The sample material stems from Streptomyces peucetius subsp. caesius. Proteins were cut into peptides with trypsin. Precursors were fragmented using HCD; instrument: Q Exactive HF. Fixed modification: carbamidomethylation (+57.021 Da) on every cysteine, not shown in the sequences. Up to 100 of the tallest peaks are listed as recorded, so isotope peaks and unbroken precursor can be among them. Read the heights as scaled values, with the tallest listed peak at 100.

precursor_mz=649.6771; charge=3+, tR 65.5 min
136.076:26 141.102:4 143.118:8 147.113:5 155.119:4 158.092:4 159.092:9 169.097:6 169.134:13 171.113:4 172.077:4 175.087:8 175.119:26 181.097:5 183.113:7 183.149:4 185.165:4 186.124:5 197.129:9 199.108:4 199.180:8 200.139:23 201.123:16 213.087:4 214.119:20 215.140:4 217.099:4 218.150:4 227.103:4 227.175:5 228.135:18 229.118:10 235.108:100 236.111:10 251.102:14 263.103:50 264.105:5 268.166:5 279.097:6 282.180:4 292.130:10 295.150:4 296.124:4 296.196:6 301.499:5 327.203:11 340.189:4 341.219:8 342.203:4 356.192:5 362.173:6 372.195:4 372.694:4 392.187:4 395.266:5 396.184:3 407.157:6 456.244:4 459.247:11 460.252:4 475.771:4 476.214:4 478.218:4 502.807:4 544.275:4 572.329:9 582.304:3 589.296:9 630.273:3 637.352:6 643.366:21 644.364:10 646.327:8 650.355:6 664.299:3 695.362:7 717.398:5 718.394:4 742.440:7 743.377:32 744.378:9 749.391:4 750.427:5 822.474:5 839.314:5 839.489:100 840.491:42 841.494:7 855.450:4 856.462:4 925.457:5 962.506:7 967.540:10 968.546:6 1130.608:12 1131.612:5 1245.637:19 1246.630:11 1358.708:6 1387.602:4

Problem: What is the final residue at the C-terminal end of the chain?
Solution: Arginine, R.

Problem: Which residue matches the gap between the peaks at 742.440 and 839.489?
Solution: They sit 97.049 apart, and that matches proline (P) (residue mass 97.053).

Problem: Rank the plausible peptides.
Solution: DFVNLIDYQPVALFHR - 0.99

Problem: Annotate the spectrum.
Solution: 235.108 a2, 839.489 y7, 263.103 b2, 840.491 y7 iso1, 136.076 immonium Y, 175.119 y1, 200.139 internal NL-28, 643.366 y5, 214.119 internal VN, 1245.637 y10, 228.135 internal NL, 201.123 internal ID-28, 251.102 internal DY-28, 169.134 internal PV-28, 1130.608 y9, 1246.630 y10 iso1, 459.247 y3, 327.203 internal VNL, 229.118 internal ID, 236.111 a2 iso1, 967.540 y8, 644.364 y5 iso1, 292.130 internal YQ, 197.129 internal PV, 589.296 b5, 572.329 y4, 199.180 internal LI-28, 341.219 internal NLI, 143.118 internal VA-28, 742.440 y6, 841.494 y7 iso2, 279.097 internal DY, 362.173 b3, 968.546 y8 iso1, 1358.708 y11, 407.157 internal DYQ, 227.175 internal LI, 1131.612 y9 iso1, 268.166 internal PVA, 186.124 internal VN-28, 264.105 b2 iso1, 342.203 internal LID, 158.092 y1-17, 460.252 y3 iso1, 476.214 b4, 456.244 internal NLID, 171.113 internal VA, 295.150 y2-17

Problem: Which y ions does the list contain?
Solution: y1, y3, y4, y5, y6, y7, y8, y9, y10 and y11.